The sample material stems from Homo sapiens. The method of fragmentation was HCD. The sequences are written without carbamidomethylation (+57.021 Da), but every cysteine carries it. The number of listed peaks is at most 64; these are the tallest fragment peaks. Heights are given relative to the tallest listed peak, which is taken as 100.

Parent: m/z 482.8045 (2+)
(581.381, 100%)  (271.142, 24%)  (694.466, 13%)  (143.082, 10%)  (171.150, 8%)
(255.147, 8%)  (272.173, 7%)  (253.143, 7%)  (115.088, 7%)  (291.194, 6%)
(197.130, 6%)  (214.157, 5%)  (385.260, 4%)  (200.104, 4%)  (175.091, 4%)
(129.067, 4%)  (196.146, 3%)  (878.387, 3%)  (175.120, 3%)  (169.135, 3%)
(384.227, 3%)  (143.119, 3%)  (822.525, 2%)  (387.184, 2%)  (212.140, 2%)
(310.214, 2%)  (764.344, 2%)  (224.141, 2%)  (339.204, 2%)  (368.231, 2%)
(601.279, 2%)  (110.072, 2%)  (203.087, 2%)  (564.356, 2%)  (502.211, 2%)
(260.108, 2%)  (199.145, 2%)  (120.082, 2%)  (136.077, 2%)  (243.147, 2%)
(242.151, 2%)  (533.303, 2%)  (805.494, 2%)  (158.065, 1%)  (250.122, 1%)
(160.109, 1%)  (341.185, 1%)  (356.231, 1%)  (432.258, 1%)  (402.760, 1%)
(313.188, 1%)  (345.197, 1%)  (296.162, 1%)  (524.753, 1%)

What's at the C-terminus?
Arginine, symbol R.

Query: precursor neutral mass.
Applying (m/z − 1.00728) × 2 yields 963.594 Da.

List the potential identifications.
{"AAQLPVLPR": 0.99}

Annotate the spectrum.
y1 175.120, y2 272.173, y3 385.260, y5 581.381, y5^2 291.194, y6 694.466, y7 822.525, b2 143.082, b3 271.142, b4 384.227, y2-NH3 255.147, y3-NH3 368.231, y5-NH3 564.356, y7-NH3 805.494, a2 115.088, a3 243.147, a4 356.231, int(PV-CO) 169.135, int(PV) 197.130, int(AQ) 200.104, int(QL-CO) 214.157, int(QL) 242.151, int(LPV) 310.214, int(AQL) 313.188, int(QLP) 339.204

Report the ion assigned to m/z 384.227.
The annotation at m/z 384.227 is b4, which stands for the first 4 residues (AAQL), charge 1+.

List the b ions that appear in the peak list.
b2, b3 and b4.

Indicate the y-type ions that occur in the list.
y1, y2, y3, y5, y6 and y7.